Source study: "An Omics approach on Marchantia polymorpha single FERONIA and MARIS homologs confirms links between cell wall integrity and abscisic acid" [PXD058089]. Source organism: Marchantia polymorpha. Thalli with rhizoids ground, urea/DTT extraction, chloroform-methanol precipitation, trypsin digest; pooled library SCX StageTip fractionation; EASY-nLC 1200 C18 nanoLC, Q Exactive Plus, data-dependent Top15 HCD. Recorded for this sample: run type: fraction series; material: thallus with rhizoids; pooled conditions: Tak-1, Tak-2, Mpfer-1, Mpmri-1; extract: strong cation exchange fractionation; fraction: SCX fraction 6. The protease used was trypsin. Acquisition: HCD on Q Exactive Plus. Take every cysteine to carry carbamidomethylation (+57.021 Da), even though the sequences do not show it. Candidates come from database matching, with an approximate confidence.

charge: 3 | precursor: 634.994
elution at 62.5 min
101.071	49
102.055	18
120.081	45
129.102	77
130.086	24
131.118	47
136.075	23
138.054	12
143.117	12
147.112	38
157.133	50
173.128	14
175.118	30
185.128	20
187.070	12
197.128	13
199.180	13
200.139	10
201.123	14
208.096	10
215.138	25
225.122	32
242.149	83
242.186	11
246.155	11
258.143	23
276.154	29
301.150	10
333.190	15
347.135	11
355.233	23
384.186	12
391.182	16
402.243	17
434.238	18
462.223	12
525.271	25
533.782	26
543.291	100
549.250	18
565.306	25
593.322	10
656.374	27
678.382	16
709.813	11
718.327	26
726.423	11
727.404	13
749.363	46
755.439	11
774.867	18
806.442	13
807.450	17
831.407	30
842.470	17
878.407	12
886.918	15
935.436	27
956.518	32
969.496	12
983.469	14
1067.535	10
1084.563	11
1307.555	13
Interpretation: LQLLKDEQGELSSADEK
Confidence: high
Chemical formula: C80H135N21O32; Calculated mass: 1901.9582 Da; Explained intensity: 43%; Backbone bonds with an ion: 12 of 16; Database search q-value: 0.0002; Neutral mass: 1901.960 Da; Order not shown by the fragments: L1-Q2, D6-Q8, L11-S12
Marked peaks: 101.071 imm(Q); 102.055 imm(E); 129.102 y1-H2O; 130.086 y1-NH3; 147.112 y1; 225.122 b2-NH3; 242.149 b2; 258.143 y2-H2O; 276.154 y2; 355.233 b3; 391.182 y3; 462.223 y4; 549.250 y5; 709.813 y13-NH3^2; 718.327 y13^2; 749.363 y7; 774.867 y14^2; 831.407 y15^2; 878.407 y8; 886.918 y16-NH3^2; 935.436 y9; 1307.555 y12